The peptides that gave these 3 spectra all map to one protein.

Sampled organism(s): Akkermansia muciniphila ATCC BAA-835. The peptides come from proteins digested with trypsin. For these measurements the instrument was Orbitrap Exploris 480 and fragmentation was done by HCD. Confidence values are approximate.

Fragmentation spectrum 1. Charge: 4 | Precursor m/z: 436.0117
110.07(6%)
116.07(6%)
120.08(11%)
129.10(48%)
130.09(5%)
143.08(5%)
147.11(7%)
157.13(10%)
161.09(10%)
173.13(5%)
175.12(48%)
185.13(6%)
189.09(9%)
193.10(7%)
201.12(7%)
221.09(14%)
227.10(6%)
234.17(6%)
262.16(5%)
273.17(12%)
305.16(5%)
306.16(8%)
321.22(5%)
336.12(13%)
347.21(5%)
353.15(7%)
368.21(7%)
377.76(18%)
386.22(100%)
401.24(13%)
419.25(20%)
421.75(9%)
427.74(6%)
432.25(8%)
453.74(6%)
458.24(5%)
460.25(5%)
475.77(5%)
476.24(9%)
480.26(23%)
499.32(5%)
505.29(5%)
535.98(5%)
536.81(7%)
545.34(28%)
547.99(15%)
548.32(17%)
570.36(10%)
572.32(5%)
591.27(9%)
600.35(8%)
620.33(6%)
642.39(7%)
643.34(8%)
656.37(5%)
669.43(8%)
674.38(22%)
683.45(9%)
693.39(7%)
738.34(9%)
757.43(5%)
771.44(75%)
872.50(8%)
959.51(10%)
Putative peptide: VKKLEALSTPELREK
Assignment confidence: firm
Could also be: nothing close
Identified fragments:
110.07(6%) ?
116.07(6%) ?
120.08(11%) ?
129.10(48%) y1-H2O+
130.09(5%) y1-NH3+
143.08(5%) ?
147.11(7%) y1+
157.13(10%) int(AL-CO)
161.09(10%) int(ST-CO)
173.13(5%) int(LS-CO)
175.12(48%) ?
185.13(6%) int(AL)
189.09(9%) int(ST)
193.10(7%) ?
201.12(7%) int(LS)
221.09(14%) ?
227.10(6%) int(PE)
234.17(6%) ?
262.16(5%) ?
273.17(12%) y4++
305.16(5%) ?
306.16(8%) ?
321.22(5%) ?
336.12(13%) ?
347.21(5%) ?
353.15(7%) ?
368.21(7%) ?
377.76(18%) ?
386.22(100%) y6++
401.24(13%) ?
419.25(20%) ?
421.75(9%) ?
427.74(6%) y7-H2O++
432.25(8%) ?
453.74(6%) ?
458.24(5%) ?
460.25(5%) ?
475.77(5%) ?
476.24(9%) ?
480.26(23%) y8++
499.32(5%) int(KKLE)
505.29(5%) y13+++
535.98(5%) ?
536.81(7%) y9++
545.34(28%) y4+
547.99(15%) y14+++
548.32(17%) y14+++ isotope
570.36(10%) ?
572.32(5%) y10++
591.27(9%) ?
600.35(8%) ?
620.33(6%) ?
642.39(7%) ?
643.34(8%) ?
656.37(5%) y5-H2O+
669.43(8%) b6+
674.38(22%) y5+
683.45(9%) ?
693.39(7%) y12++
738.34(9%) ?
757.43(5%) y13++
771.44(75%) y6+
872.50(8%) ?
959.51(10%) y8+

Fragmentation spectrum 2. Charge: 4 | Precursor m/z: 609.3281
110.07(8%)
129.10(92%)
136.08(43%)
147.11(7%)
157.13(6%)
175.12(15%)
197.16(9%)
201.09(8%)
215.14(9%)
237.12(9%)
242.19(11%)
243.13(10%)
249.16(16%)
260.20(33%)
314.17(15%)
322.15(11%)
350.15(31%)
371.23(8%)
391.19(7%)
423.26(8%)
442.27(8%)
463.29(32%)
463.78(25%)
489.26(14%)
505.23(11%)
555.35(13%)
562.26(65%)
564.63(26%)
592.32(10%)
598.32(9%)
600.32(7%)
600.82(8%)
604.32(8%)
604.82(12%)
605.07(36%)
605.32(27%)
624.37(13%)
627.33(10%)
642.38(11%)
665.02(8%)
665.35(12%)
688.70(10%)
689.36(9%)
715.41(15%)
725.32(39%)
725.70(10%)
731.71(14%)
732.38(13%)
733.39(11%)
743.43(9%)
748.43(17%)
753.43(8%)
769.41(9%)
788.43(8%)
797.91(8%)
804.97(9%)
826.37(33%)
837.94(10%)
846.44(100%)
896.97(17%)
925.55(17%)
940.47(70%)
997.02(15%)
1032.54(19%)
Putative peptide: KLEALSTPELREKITYGNSER
Assignment confidence: firm
Could also be: nothing close
Identified fragments:
110.07(8%) ?
129.10(92%) ?
136.08(43%) imm Y
147.11(7%) ?
157.13(6%) ?
175.12(15%) y1+
197.16(9%) ?
201.09(8%) int(EA)
215.14(9%) int(IT)
237.12(9%) ?
242.19(11%) b2+
243.13(10%) int(LE)
249.16(16%) ?
260.20(33%) ?
314.17(15%) int(LEA)
322.15(11%) ?
350.15(31%) ?
371.23(8%) b3+
391.19(7%) y3+
423.26(8%) ?
442.27(8%) b4+
463.29(32%) ?
463.78(25%) ?
489.26(14%) y12+++
505.23(11%) y4+
555.35(13%) b5+
562.26(65%) y5+
564.63(26%) y14+++
592.32(10%) ?
598.32(9%) y15+++
600.32(7%) ?
600.82(8%) ?
604.32(8%) ?
604.82(12%) precursor-H2O++++
605.07(36%) precursor-NH3++++
605.32(27%) precursor-NH3++++ isotope
624.37(13%) b6-H2O+
627.33(10%) y16+++
642.38(11%) b6+
665.02(8%) y17+++
665.35(12%) y17+++ isotope
688.70(10%) y18+++
689.36(9%) ?
715.41(15%) ?
725.32(39%) y6+
725.70(10%) ?
731.71(14%) y19+++
732.38(13%) ?
733.39(11%) y12++
743.43(9%) b7+
748.43(17%) b13++
753.43(8%) int(PELREK)
769.41(9%) y20+++
788.43(8%) ?
797.91(8%) y13++
804.97(9%) b14++
826.37(33%) y7+
837.94(10%) y14-NH3++
846.44(100%) y14++
896.97(17%) y15++
925.55(17%) ?
940.47(70%) y16++
997.02(15%) y17++
1032.54(19%) y18++

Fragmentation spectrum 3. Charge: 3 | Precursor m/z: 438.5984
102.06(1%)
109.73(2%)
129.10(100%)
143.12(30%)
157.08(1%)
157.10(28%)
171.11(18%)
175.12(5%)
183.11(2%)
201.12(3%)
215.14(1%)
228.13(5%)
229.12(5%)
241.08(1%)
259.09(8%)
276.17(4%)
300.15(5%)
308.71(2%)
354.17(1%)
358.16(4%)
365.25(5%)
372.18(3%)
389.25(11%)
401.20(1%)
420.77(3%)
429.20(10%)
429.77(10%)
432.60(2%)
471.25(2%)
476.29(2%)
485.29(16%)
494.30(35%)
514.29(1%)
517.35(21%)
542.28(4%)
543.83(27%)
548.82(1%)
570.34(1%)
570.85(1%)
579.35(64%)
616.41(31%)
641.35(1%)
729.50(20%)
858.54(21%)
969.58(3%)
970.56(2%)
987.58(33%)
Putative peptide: GVAVEEIVKLTR
Assignment confidence: firm
Could also be: nothing close
Identified fragments:
102.06(1%) imm E
109.73(2%) ?
129.10(100%) a2+
143.12(30%) int(VA-CO)
157.08(1%) ?
157.10(28%) b2+
171.11(18%) int(VA)
175.12(5%) y1+
183.11(2%) ?
201.12(3%) int(VE-CO)
215.14(1%) int(LT)
228.13(5%) b3+
229.12(5%) int(VE)
241.08(1%) int(EE-H2O)
259.09(8%) int(EE)
276.17(4%) y2+
300.15(5%) int(AVE)
308.71(2%) y5++
354.17(1%) int(EEI-H2O)
358.16(4%) int(VEE)
365.25(5%) y6++
372.18(3%) int(EEI)
389.25(11%) y3+
401.20(1%) ?
420.77(3%) y7-H2O++
429.20(10%) int(AVEE)
429.77(10%) y7++
432.60(2%) precursor-H2O+++
471.25(2%) int(VEEI)
476.29(2%) ?
485.29(16%) y8-H2O++
494.30(35%) y8++
514.29(1%) ?
517.35(21%) y4+
542.28(4%) ?
543.83(27%) y9++
548.82(1%) ?
570.34(1%) b11++
570.85(1%) ?
579.35(64%) y10++
616.41(31%) y5+
641.35(1%) ?
729.50(20%) y6+
858.54(21%) y7+
969.58(3%) y8-H2O+
970.56(2%) y8-NH3+
987.58(33%) y8+

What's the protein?
Carbamoyl phosphate synthase large chain (carB, B2UPH5).

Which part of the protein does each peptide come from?
VKKLEALSTPELREK (409-423), KLEALSTPELREKITYGNSER (411-431), GVAVEEIVKLTR (442-453).

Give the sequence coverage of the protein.
Coverage by residue: 35 of 1064 (3%).